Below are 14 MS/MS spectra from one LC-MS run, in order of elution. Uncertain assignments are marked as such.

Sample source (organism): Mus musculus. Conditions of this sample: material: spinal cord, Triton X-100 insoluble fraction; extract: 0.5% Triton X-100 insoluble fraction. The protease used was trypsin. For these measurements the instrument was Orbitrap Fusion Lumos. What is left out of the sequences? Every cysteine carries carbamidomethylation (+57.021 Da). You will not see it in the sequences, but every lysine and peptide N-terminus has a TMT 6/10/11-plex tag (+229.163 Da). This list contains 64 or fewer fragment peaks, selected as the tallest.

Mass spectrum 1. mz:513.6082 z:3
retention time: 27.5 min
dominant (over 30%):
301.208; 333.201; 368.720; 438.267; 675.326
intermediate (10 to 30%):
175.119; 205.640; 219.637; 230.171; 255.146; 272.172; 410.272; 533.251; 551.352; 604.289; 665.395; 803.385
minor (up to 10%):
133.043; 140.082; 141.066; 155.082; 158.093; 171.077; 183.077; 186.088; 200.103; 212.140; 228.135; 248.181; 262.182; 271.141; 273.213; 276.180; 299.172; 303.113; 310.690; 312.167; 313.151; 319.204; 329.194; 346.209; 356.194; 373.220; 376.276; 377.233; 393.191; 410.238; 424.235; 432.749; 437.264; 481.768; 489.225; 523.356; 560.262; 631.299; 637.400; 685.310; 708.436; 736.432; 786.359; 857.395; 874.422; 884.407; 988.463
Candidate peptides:
- AHLNAQAACTPR | 99%
Protein's organism: Mus musculus
Fragment matches: 175.119 (y1), 272.172 (y2), 373.220 (y3), 533.251 (y4), 604.289 (y5), 675.326 (y6), 803.385 (y7), 874.422 (y8), 988.463 (y9), 301.208 (b1), 438.267 (b2), 219.637 (b2²⁺), 551.352 (b3), 276.180 (b3²⁺), 665.395 (b4), 333.201 (b4²⁺), 736.432 (b5), 368.720 (b5²⁺), 432.749 (b6²⁺), 158.093 (y1-NH3), 255.146 (y2-NH3), 356.194 (y3-NH3), 786.359 (y7-NH3), 393.191 (y7-H2O²⁺), 857.395 (y8-NH3), 424.235 (b6-NH3²⁺), 273.213 (a1), 410.272 (a2), 523.356 (a3), 637.400 (a4), 708.436 (a5), 186.088 (internal-NA), 200.103 (internal-AQ), 228.135 (internal-LN), 271.141 (internal-AQA), 299.172 (internal-LNA), 303.113 (internal-AAC), 133.043 (imm C(cam)), 230.171 (intact tag)

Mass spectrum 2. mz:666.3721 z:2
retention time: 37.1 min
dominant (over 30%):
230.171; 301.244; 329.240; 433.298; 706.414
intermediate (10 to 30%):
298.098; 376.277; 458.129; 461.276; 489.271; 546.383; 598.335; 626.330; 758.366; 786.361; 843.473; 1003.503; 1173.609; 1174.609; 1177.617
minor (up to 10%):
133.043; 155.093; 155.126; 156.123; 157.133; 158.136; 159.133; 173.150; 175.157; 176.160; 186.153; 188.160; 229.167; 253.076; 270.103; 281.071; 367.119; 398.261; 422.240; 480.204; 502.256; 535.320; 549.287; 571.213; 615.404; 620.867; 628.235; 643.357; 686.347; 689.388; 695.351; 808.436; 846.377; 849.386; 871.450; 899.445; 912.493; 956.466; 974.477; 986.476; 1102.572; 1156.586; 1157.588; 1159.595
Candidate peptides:
- VCHCLGK | 99%
Protein's organism: Mus musculus
Fragment matches: 376.277 (y1), 433.298 (y2), 546.383 (y3), 706.414 (y4), 843.473 (y5), 422.240 (y5²⁺), 1003.503 (y6), 502.256 (y6²⁺), 329.240 (b1), 489.271 (b2), 626.330 (b3), 786.361 (b4), 899.445 (b5), 956.466 (b6), 689.388 (y4-NH3), 986.476 (y6-NH3), 301.244 (a1), 461.276 (a2), 598.335 (a3), 758.366 (a4), 871.450 (a5), 270.103 (internal-CH-CO), 298.098 (internal-CH), 458.129 (internal-CHC), 571.213 (internal-CHCL), 133.043 (imm C(cam)), 230.171 (intact tag)

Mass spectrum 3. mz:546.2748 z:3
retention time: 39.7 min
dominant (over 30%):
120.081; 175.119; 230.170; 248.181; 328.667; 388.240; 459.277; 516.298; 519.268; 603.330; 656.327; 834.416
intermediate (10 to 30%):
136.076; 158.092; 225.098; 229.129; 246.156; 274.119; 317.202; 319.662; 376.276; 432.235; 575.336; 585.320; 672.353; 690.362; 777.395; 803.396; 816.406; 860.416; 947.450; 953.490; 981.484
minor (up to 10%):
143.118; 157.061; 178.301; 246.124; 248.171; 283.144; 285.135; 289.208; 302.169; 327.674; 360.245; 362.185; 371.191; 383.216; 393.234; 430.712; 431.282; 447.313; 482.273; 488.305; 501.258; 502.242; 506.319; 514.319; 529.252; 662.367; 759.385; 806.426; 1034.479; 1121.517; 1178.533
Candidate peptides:
- SAAGSSSGFHSWAR | 99%
Protein's organism: Mus musculus
Fragment matches: 175.119 (y1), 246.156 (y2), 432.235 (y3), 519.268 (y4), 656.327 (y5), 328.667 (y5²⁺), 803.396 (y6), 860.416 (y7), 430.712 (y7²⁺), 947.450 (y8), 1034.479 (y9), 1121.517 (y10), 1178.533 (y11), 317.202 (b1), 388.240 (b2), 459.277 (b3), 516.298 (b4), 603.330 (b5), 690.362 (b6), 777.395 (b7), 834.416 (b8), 981.484 (b9), 158.092 (y1-NH3), 229.129 (y2-NH3), 501.258 (y4-H2O), 502.242 (y4-NH3), 319.662 (y5-H2O²⁺), 585.320 (b5-H2O), 672.353 (b6-H2O), 759.385 (b7-H2O), 816.406 (b8-H2O), 289.208 (a1), 360.245 (a2), 431.282 (a3), 488.305 (a4), 575.336 (a5), 662.367 (a6), 806.426 (a8), 953.490 (a9), 225.098 (internal-HS), 246.124 (internal-SW-CO), 274.119 (internal-SW), 285.135 (internal-FH), 120.081 (imm F), 230.170 (intact tag)

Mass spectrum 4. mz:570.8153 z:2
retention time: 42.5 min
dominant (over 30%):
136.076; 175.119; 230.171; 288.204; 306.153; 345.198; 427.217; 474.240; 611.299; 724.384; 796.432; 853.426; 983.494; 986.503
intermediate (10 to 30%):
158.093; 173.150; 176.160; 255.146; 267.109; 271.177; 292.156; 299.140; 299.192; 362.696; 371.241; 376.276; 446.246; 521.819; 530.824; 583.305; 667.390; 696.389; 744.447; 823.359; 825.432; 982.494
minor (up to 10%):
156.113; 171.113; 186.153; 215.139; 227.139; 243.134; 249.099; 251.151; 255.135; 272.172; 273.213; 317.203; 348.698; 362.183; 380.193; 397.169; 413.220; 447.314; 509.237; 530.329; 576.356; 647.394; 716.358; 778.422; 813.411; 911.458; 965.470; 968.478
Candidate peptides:
- DEHLELR | 99%
Protein's organism: Mus musculus
Fragment matches: 175.119 (y1), 288.204 (y2), 530.329 (y4), 667.390 (y5), 796.432 (y6), 345.198 (b1), 474.240 (b2), 611.299 (b3), 724.384 (b4), 362.696 (b4²⁺), 853.426 (b5), 427.217 (b5²⁺), 158.093 (y1-NH3), 271.177 (y2-NH3), 778.422 (y6-H2O), 317.203 (a1), 446.246 (a2), 583.305 (a3), 696.389 (a4), 825.432 (a5), 215.139 (internal-LE-CO), 243.134 (internal-LE), 249.099 (internal-EH-H2O), 251.151 (internal-HL), 267.109 (internal-EH), 362.183 (internal-EHL-H2O), 380.193 (internal-EHL), 509.237 (internal-EHLE), 230.171 (intact tag)

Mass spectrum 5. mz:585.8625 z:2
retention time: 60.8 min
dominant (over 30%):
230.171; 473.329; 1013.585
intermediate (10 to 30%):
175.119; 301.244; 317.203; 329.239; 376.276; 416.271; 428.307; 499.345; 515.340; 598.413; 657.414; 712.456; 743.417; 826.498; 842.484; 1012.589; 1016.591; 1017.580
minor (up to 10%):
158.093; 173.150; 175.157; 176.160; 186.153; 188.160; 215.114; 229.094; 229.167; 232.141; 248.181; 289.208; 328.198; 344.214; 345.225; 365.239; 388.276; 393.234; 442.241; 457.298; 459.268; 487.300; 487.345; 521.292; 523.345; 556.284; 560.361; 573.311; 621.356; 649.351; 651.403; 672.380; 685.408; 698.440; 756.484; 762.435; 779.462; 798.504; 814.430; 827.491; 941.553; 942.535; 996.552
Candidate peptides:
- VVAVNNIGR | 99%
Protein's organism: Mus musculus
Fragment matches: 175.119 (y1), 232.141 (y2), 345.225 (y3), 459.268 (y4), 573.311 (y5), 672.380 (y6), 743.417 (y7), 842.484 (y8), 329.239 (b1), 428.307 (b2), 499.345 (b3), 598.413 (b4), 712.456 (b5), 826.498 (b6), 158.093 (y1-NH3), 215.114 (y2-NH3), 328.198 (y3-NH3), 442.241 (y4-NH3), 556.284 (y5-NH3), 301.244 (a1), 798.504 (a6), 230.171 (intact tag)

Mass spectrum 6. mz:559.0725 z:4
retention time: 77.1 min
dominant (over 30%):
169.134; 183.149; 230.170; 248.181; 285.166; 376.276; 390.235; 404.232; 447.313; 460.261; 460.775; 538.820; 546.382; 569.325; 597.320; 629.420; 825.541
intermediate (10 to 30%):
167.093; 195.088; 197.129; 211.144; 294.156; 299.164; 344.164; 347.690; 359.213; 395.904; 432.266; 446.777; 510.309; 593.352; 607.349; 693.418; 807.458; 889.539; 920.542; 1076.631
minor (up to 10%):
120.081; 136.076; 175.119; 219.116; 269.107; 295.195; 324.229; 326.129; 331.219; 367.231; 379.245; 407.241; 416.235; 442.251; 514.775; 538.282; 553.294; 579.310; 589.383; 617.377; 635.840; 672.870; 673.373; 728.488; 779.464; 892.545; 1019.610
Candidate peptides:
- ETHPLLVGHMPVM[Oxidation]VAK | 99%
Protein's organism: Mus musculus
Fragment matches: 376.276 (y1), 447.313 (y2), 546.382 (y3), 693.418 (y4), 889.539 (y6), 359.213 (b1), 460.261 (b2), 597.320 (b3), 299.164 (b3²⁺), 347.690 (b4²⁺), 807.458 (b5), 404.232 (b5²⁺), 920.542 (b6), 460.775 (b6²⁺), 1019.610 (b7), 510.309 (b7²⁺), 1076.631 (b8), 538.820 (b8²⁺), 607.349 (b9²⁺), 672.870 (b10²⁺), 629.420 (y4-CH4SO), 728.488 (y5-CH4SO), 825.541 (y6-CH4SO), 442.251 (b2-H2O), 579.310 (b3-H2O), 331.219 (a1), 432.266 (a2), 569.325 (a3), 779.464 (a5), 892.545 (a6), 167.093 (internal-GH-CO), 169.134 (internal-PV-CO), 183.149 (internal-PL-CO), 195.088 (internal-GH), 197.129 (internal-PV), 211.144 (internal-PL), 269.107 (internal-HM), 294.156 (internal-VGH), 324.229 (internal-PLL), 326.129 (internal-GHM), 344.164 (internal-PVM[Oxidation]), 407.241 (internal-LVGH), 617.377 (internal-PLLVGH), 230.170 (intact tag), 673.373 (b10²⁺ 13C)

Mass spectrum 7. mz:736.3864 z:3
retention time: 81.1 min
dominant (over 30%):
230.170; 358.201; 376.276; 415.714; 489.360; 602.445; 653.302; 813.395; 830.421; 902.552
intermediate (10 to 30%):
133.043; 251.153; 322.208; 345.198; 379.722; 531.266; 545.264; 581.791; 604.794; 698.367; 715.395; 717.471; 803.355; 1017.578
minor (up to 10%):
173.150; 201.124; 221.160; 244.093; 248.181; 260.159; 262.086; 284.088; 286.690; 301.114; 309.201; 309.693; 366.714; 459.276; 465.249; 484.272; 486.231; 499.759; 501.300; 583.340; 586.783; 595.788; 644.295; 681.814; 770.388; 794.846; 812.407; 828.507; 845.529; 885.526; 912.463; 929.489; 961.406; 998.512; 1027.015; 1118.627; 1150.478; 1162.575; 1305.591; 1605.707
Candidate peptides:
- MAACAGGPGSWSENILK | 90%
Protein's organism: Mus musculus
Fragment matches: 376.276 (y1), 489.360 (y2), 602.445 (y3), 845.529 (y5), 1605.707 (b14), 828.507 (y5-NH3), 133.043 (imm C(cam)), 230.170 (intact tag)

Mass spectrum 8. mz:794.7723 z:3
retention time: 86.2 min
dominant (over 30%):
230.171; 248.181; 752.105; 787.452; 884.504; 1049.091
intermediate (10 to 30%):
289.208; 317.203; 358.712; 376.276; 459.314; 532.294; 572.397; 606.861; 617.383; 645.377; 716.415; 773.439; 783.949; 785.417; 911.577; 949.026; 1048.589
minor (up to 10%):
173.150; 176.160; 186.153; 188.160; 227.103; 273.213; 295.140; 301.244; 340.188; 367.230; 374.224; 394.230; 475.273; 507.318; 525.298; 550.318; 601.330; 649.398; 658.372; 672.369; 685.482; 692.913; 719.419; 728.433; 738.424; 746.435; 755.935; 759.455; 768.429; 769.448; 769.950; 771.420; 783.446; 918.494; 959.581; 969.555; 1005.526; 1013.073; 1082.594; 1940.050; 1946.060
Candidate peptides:
- SGTGIAAM[Oxidation]SVM[Oxidation]RPELIMK | 50%
- SGTGIAAMSVM[Oxidation]RPELIM[Oxidation]K | 50%
Same sequence; the site is what is uncertain.
Protein's organism: Mus musculus
Fragment matches, assuming the first: 376.276 (y1), 507.318 (y2), 959.581 (y6), 317.203 (b1), 374.224 (b2), 475.273 (b3), 532.294 (b4), 645.377 (b5), 716.415 (b6), 787.452 (b7), 769.448 (b7-H2O), 289.208 (a1), 617.383 (a5), 759.455 (a7), 773.439 (prec-CH4SO³⁺), 230.171 (intact tag)

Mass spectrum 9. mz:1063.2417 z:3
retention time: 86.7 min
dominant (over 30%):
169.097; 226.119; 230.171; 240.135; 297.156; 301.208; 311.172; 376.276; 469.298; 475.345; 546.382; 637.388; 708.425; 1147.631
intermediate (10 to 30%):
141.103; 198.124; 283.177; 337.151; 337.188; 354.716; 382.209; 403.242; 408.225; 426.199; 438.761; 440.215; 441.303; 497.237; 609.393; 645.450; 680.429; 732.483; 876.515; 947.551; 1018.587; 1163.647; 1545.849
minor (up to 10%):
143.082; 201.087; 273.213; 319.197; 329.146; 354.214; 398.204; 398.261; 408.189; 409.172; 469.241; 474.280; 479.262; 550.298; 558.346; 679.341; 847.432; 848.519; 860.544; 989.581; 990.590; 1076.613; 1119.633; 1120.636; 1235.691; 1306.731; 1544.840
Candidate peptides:
- APAPAAPAAAEPQAEAPAAAASSEQSVAVK | 99%
Protein's organism: Mus musculus
Fragment matches: 376.276 (y1), 475.345 (y2), 546.382 (y3), 645.450 (y4), 732.483 (y5), 860.544 (y6), 989.581 (y7), 1076.613 (y8), 1163.647 (y9), 1544.840 (y14), 301.208 (b1), 398.261 (b2), 469.298 (b3), 637.388 (b5), 708.425 (b6), 876.515 (b8), 947.551 (b9), 1018.587 (b10), 1147.631 (b11), 273.213 (a1), 441.303 (a3), 609.393 (a5), 680.429 (a6), 848.519 (a8), 990.590 (a10), 1119.633 (a11), 141.103 (internal-PA-CO), 143.082 (internal-AA), 169.097 (internal-PA), 198.124 (internal-PQ-CO), 201.087 (internal-AE), 226.119 (internal-PQ), 240.135 (internal-APA), 297.156 (internal-PQA), 311.172 (internal-APAA), 329.146 (internal-QAE), 337.188 (internal-PAPA), 382.209 (internal-PAAAA), 408.225 (internal-PAPAA), 426.199 (internal-AEPQ), 440.215 (internal-PAAAE), 469.241 (internal-PAAAAS), 479.262 (internal-PAAPAA), 497.237 (internal-PQAEA), 230.171 (intact tag), 1120.636 (a11 13C), 1545.849 (y14 13C)

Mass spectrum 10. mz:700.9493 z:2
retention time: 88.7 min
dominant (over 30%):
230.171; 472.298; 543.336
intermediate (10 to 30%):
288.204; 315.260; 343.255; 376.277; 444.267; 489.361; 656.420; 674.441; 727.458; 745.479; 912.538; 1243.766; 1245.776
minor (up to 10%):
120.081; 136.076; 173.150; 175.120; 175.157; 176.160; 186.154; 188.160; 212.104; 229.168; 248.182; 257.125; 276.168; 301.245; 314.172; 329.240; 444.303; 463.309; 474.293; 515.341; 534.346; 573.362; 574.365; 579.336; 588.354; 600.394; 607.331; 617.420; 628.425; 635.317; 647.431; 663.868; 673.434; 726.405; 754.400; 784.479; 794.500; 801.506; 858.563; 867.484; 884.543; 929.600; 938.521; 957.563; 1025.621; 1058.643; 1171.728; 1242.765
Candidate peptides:
- LEAIAGQLK | 99%
Protein's organism: Mus musculus
Fragment matches: 376.277 (y1), 489.361 (y2), 617.420 (y3), 674.441 (y4), 745.479 (y5), 858.563 (y6), 929.600 (y7), 1058.643 (y8), 343.255 (b1), 472.298 (b2), 543.336 (b3), 656.420 (b4), 727.458 (b5), 784.479 (b6), 912.538 (b7), 1025.621 (b8), 600.394 (y3-NH3), 315.260 (a1), 444.303 (a2), 515.341 (a3), 628.425 (a4), 884.543 (a7), 257.125 (internal-AGQ), 314.172 (internal-EAI), 230.171 (intact tag)

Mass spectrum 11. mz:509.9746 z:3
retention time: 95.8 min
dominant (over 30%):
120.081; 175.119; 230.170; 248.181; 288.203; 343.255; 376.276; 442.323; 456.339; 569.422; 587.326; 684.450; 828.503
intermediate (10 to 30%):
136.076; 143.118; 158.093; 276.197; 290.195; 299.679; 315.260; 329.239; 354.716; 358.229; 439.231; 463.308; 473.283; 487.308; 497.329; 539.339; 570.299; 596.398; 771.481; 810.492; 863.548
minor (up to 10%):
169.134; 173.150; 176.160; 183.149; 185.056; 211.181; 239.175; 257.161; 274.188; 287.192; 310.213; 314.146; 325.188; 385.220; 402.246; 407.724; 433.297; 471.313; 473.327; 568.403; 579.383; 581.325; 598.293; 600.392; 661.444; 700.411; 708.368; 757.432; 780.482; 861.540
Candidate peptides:
- LLLDSGINAQVR | 99%
Protein's organism: Mus musculus
Fragment matches: 175.119 (y1), 274.188 (y2), 402.246 (y3), 473.283 (y4), 587.326 (y5), 700.411 (y6), 757.432 (y7), 343.255 (b1), 456.339 (b2), 569.422 (b3), 684.450 (b4), 771.481 (b5), 828.503 (b6), 158.093 (y1-NH3), 257.161 (y2-NH3), 385.220 (y3-NH3), 570.299 (y5-NH3), 810.492 (b6-H2O), 315.260 (a1), 314.146 (internal-NAQ), 230.170 (intact tag)

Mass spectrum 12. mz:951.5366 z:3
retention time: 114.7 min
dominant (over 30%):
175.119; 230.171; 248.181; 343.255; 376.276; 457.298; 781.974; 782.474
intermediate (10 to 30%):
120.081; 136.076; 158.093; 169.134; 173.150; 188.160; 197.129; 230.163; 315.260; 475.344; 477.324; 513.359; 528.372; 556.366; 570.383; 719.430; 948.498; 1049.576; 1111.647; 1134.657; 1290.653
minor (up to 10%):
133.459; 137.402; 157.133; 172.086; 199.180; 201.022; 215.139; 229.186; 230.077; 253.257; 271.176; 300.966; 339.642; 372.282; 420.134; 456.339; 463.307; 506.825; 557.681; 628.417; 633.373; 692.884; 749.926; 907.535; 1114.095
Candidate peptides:
- INVYNDLNDPVVRPLGSENLLLR | 90%
Fragment matches: 175.119 (y1), 628.417 (y5), 1111.647 (y10), 781.974 (y14²⁺), 343.255 (b1), 457.298 (b2), 556.366 (b3), 719.430 (b4), 948.498 (b6), 1290.653 (b9), 158.093 (y1-NH3), 271.176 (y2-NH3), 315.260 (a1), 528.372 (a3), 136.076 (imm Y), 230.171 (intact tag), 782.474 (y14²⁺ 13C)

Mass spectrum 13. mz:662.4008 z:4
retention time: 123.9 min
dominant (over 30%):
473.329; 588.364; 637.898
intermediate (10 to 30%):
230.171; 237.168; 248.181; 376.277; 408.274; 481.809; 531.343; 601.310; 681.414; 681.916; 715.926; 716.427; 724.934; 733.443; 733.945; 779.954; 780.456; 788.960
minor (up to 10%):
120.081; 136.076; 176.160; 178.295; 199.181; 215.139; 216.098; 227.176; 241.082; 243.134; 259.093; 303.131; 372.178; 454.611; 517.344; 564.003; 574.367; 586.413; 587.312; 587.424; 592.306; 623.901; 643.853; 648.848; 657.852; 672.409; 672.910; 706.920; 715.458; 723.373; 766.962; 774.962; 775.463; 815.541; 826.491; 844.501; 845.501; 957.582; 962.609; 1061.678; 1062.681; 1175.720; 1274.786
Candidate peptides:
- KIDFVNVSSQLLEELPK | 99%
Protein's organism: Mus musculus
Fragment matches: 376.277 (y1), 473.329 (y2), 237.168 (y2²⁺), 586.413 (y3), 715.458 (y4), 844.501 (y5), 957.582 (y6), 587.424 (b1), 815.541 (b3), 408.274 (b3²⁺), 962.609 (b4), 481.809 (b4²⁺), 1061.678 (b5), 531.343 (b5²⁺), 1175.720 (b6), 588.364 (b6²⁺), 1274.786 (b7), 637.898 (b7²⁺), 681.414 (b8²⁺), 724.934 (b9²⁺), 788.960 (b10²⁺), 845.501 (b11²⁺), 826.491 (y5-H2O), 672.409 (b8-H2O²⁺), 715.926 (b9-H2O²⁺), 779.954 (b10-H2O²⁺), 199.181 (internal-LL-CO), 215.139 (internal-LE-CO), 216.098 (internal-SQ), 227.176 (internal-LL), 241.082 (internal-EE-H2O), 243.134 (internal-LE), 259.093 (internal-EE), 303.131 (internal-SSQ), 372.178 (internal-LEE), 120.081 (imm F), 230.171 (intact tag), 672.910 (b8-H2O²⁺ 13C), 681.916 (b8²⁺ 13C), 716.427 (b9-H2O²⁺ 13C), 780.456 (b10-H2O²⁺ 13C), 1062.681 (b5 13C)

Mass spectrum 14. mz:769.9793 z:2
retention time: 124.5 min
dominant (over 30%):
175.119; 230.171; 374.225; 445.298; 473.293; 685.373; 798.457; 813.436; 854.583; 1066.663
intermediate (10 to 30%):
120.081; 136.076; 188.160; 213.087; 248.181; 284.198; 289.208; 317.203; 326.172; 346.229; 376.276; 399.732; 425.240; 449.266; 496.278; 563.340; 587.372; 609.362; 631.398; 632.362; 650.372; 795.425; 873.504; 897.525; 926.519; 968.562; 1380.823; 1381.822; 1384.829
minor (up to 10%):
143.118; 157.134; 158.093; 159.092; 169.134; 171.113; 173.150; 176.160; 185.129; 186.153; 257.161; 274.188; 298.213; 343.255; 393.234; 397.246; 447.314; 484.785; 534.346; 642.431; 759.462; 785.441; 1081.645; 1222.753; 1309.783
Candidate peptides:
- SGVPDLVALLAVR | 99%
Protein's organism: Mus musculus
Fragment matches: 175.119 (y1), 274.188 (y2), 642.431 (y6), 854.583 (y8), 1066.663 (y10), 1222.753 (y12), 317.203 (b1), 374.225 (b2), 473.293 (b3), 685.373 (b5), 798.457 (b6), 897.525 (b7), 968.562 (b8), 1081.645 (b9), 158.093 (y1-NH3), 257.161 (y2-NH3), 289.208 (a1), 346.229 (a2), 445.298 (a3), 143.118 (internal-VA-CO), 157.134 (internal-AL-CO), 171.113 (internal-VA), 185.129 (internal-AL), 213.087 (internal-PD), 284.198 (internal-LVA), 298.213 (internal-ALL), 326.172 (internal-PDL), 425.240 (internal-VPDL), 496.278 (internal-PDLVA), 609.362 (internal-PDLVAL), 230.171 (intact tag)